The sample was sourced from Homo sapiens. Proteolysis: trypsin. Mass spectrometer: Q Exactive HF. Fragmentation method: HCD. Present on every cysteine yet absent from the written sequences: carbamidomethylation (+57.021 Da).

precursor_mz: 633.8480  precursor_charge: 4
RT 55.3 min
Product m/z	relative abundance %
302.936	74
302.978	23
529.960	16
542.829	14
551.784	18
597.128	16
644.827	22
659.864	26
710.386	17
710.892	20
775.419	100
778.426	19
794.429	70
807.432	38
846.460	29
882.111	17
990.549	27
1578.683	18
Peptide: ISDSTLKTVPATSQLSKPGTTMLR
Confidence in the match: strong
Lower-ranked matches: -
Formula: C108H190N30O37S
Calculated monoisotopic mass: 2531.3629 Da
Precursor mass error: +0.0 ppm
Share of listed intensity explained: 54%
Neutral mass: 2531.363 Da
Order not shown by the fragments: I1-T8, P10-A11, S13-L15, S16-K17, P18-R24
Ions assigned: y7+ = 775.419; y9+ +SK = 990.549; y12++ +SQL = 659.864; y13++ +T = 710.386; y15++ +PA = 794.429; y15+++ = 529.960; b8+ = 846.460; y13++ M+1 = 710.892